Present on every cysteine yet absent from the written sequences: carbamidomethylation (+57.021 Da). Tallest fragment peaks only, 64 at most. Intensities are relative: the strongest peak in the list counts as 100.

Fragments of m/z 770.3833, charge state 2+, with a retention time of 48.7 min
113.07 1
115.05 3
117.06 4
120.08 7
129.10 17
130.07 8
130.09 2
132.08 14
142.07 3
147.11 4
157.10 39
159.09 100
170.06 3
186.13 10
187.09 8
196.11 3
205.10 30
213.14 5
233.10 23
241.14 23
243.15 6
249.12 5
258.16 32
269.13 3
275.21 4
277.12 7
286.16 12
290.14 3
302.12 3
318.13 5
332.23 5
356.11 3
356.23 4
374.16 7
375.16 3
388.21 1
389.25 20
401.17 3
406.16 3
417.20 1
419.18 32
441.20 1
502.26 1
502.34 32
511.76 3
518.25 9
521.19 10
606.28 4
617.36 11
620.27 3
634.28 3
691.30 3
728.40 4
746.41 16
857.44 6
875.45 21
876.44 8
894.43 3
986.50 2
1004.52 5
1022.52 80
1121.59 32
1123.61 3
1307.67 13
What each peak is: immonium W at 159.09, y9 at 1022.52, b3 at 419.18, y5 at 502.34, internal WV-CO at 258.16, y10 at 1121.59, a2 at 205.10, b2 at 233.10, y8 at 875.45, y4 at 389.25, y1-H2O at 129.10, y7 at 746.41, y11 at 1307.67, internal WV at 286.16, y6 at 617.36, internal GK at 186.13, internal FEED at 521.19, b4 at 518.25, internal FE at 277.12, immonium F at 120.08, internal GGK at 243.15, y8-H2O at 857.44, y9-H2O at 1004.52, internal MW at 318.13, internal FE-CO at 249.12, y3 at 332.23, y7-H2O at 728.40, y1 at 147.11, internal IGGK at 356.23, y2 at 275.21, b3-H2O at 401.17, internal FEE at 406.16, internal MW-CO at 290.14, y9++ at 511.76, y1-NH3 at 130.09, internal MWV at 417.20
Putative peptide: TMWVFEEDIGGKK
Confidence in the match: 99%
Alternative assignments: none close
Modified residues: none | Calculated monoisotopic mass: 1538.7439 Da | Precursor mass error: +5.3 ppm | Explained intensity: 78% | Bonds covered: 11 of 12 | From protein: Glycerol-3-phosphate dehydrogenase [NAD(+)], cytoplasmic (GPD1, P21695) | Position in protein: 37-49 | Taxon: Homo sapiens | Precursor neutral mass: 1538.752 Da | Residues whose order the peaks leave open: T1-M2

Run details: Organism: Homo sapiens. Note that fragmentation was by HCD.